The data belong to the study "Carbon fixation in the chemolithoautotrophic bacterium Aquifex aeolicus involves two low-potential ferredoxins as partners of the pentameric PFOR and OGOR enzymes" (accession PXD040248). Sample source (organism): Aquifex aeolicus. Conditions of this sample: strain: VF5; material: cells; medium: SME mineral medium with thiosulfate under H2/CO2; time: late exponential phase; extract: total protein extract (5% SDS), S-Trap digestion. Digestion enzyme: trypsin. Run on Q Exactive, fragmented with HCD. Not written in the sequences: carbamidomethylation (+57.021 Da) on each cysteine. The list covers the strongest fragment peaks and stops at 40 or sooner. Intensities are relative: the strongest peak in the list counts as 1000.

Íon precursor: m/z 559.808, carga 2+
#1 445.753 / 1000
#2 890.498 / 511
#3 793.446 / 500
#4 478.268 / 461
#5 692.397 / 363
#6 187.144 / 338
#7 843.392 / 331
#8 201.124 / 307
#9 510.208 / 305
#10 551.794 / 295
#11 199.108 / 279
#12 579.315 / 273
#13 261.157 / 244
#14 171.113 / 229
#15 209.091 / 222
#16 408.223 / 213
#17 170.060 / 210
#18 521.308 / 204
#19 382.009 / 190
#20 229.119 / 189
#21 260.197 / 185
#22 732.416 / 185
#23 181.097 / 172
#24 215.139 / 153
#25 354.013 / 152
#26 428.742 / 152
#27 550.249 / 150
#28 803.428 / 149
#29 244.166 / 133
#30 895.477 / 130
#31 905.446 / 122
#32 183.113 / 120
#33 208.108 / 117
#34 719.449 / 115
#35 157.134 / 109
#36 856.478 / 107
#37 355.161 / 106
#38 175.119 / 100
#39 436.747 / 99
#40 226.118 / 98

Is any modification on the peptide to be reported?
No reportable modification.

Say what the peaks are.
201.124,a2
229.119,b2
436.747,y8-H2O++
445.753,y8++
478.268,y4
579.315,y5
692.397,y6
793.446,y7
890.498,y8

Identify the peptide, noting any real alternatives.
1. IDPTLTPAYK | 0.99

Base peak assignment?
m/z 445.753 represents y8++, namely the last 8 residues (PTLTPAYK), charge 2+.